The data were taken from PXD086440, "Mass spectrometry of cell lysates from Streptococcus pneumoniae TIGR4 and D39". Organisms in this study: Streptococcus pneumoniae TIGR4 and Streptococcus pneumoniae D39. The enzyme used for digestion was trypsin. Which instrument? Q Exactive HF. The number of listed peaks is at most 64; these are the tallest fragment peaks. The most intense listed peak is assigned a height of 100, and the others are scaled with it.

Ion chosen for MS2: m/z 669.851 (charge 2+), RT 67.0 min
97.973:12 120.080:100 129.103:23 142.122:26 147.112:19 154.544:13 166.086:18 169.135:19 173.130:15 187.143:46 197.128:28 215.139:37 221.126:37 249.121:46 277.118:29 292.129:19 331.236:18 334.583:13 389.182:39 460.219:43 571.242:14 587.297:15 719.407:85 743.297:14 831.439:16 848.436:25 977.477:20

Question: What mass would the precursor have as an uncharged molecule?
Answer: Subtract 1.00728 from the m/z and multiply the result by 2: 1337.687 Da.

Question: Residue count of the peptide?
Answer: The peptide is 11 residues long.

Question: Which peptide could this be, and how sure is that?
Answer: LTFEEPYQAIK - 0.99

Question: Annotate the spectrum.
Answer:
120.080 → imm F
129.103 → y1-H2O
147.112 → y1
187.143 → a2
197.128 → b2-H2O
215.139 → b2
221.126 → internal TF-CO
249.121 → internal TF
277.118 → internal FE
292.129 → internal YQ
331.236 → y3
389.182 → internal PYQ
460.219 → internal PYQA
719.407 → y6
831.439 → y7-NH3
848.436 → y7
977.477 → y8

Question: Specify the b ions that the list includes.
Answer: b2.

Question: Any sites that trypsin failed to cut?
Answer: No missed cleavages.